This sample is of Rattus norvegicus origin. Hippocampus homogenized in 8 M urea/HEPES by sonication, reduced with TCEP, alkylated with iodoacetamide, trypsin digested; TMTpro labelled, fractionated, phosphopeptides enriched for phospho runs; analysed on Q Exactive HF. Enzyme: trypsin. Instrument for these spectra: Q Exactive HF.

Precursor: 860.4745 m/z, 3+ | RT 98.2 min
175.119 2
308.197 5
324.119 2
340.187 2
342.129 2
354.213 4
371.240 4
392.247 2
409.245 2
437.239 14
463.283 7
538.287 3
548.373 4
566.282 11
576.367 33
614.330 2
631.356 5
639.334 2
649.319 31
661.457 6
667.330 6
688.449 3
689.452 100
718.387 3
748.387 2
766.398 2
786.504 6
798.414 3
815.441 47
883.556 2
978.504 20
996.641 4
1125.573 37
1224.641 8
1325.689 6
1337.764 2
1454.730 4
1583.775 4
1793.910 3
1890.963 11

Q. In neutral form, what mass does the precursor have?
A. In daltons, 2578.402, from (m/z − 1.00728) × 3.

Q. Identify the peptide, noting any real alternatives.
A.
1) [TMTpro]-SALIPPLEETVFYPSPYPVR (99%)

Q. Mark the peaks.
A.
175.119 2 y1
308.197 5 internal IPP
324.119 2 unknown
340.187 2 internal PLE
342.129 2 unknown
354.213 4 y3-NH3
371.240 4 y3
392.247 2 b1
409.245 2 unknown
437.239 14 internal PPLE
463.283 7 b2
538.287 3 unknown
548.373 4 a3
566.282 11 internal PPLEE
576.367 33 b3
614.330 2 y5-NH3
631.356 5 y5
639.334 2 unknown
649.319 31 unknown
661.457 6 a4
667.330 6 internal PPLEET
688.449 3 unknown
689.452 100 b4
718.387 3 y6
748.387 2 unknown
766.398 2 unknown
786.504 6 b5
798.414 3 y7-NH3
815.441 47 y7
883.556 2 b6
978.504 20 y8
996.641 4 b7
1125.573 37 y9
1224.641 8 y10
1325.689 6 y11
1337.764 2 b10-H2O
1454.730 4 y12
1583.775 4 y13
1793.910 3 y15
1890.963 11 y16

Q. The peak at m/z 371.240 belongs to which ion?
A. m/z 371.240 corresponds to y3, i.e. the last 3 residues (PVR), charge 1+.

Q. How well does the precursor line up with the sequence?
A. The expected m/z is 860.4742, making the error +0.4 ppm.